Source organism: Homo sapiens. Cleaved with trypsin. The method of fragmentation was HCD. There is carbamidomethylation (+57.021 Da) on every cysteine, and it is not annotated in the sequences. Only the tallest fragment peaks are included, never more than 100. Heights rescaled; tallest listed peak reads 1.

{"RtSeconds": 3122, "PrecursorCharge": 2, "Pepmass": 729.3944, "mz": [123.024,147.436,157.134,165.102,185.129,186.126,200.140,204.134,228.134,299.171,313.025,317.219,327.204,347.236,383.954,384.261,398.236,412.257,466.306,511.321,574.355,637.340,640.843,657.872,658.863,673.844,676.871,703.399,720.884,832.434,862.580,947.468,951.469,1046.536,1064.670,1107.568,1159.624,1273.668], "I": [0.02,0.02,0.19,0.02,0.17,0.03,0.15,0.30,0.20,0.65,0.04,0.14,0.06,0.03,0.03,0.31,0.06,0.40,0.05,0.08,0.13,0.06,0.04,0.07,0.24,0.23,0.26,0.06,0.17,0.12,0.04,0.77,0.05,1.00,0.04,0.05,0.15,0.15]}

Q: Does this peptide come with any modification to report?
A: Modified: yes (deamidation on Q7).

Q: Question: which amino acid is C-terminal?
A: Lysine, written K.

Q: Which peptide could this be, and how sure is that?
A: ALNIVDQ(deam)EGSLLGK
How sure: very strong, 99%

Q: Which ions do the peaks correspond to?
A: 1046.536 = y10; 947.468 = y9; 299.171 = b3; 412.257 = b4; 384.261 = a4; 204.134 = y2; 228.134 = internal LN; 157.134 = a2; 720.884 = parent-NH3++; 185.129 = b2; 200.140 = internal LN-CO; 1159.624 = y11; 1273.668 = y12; 317.219 = y3; 574.355 = y6; 832.434 = y8; 511.321 = b5; 703.399 = y7; 327.204 = internal NIV; 637.340 = y12++

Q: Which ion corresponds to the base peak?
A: Identity of m/z 1046.536: y10 - the last 10 residues (VDQEGSLLGK), charge 1+.

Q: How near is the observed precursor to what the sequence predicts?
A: Calculated m/z 729.3959 implies an error of -2.1 ppm.

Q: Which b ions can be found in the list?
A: b2, b3, b4 and b5.